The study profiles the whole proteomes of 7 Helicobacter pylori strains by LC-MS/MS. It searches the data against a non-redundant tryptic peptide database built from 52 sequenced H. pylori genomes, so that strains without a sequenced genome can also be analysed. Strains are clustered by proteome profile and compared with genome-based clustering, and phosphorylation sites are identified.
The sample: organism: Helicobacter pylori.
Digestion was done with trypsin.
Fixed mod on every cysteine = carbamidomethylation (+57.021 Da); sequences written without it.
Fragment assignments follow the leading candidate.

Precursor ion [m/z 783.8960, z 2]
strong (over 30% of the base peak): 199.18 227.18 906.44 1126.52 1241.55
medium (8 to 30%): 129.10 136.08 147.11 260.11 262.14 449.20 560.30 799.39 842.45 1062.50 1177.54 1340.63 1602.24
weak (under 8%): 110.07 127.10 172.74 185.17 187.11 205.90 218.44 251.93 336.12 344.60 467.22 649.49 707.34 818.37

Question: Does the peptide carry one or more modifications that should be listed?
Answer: Yes. Modification entry: oxidation on M9.

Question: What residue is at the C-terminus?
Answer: Lysine, i.e. K.

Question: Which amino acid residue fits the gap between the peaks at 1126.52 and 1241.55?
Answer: The difference is 115.03, which corresponds to aspartate (D), residue mass 115.03.

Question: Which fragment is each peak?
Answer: 129.10 [y_1-H2O] | 136.08 [Imm-Y] | 147.11 [y_1] | 199.18 [a_2] | 227.18 [b_2] | 262.14 [y_2] | 560.30 [y_5] | 707.34 [y_6] | 818.37 [y_7-NH3] | 842.45 [b_8-H2O] | 906.44 [y_8] | 1126.52 [y_10] | 1241.55 [y_11] | 1340.63 [y_12]

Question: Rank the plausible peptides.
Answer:
1) ILVDGYAQM[+15.9949]GQIDK, near certain, 99%

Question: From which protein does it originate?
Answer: ATP-dependent nuclease subunit B (B0X56_02590, A0ABD6QY59, Helicobacter pylori), residues 103 to 116; the same sequence is also encoded elsewhere (other genes: 32).

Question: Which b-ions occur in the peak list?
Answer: b2.

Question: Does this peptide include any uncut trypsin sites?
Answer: Missed cleavages: none.

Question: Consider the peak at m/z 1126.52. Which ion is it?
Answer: The signal at m/z 1126.52 is annotated y_10: the last 10 residues (GYAQMGQIDK), charge 1+.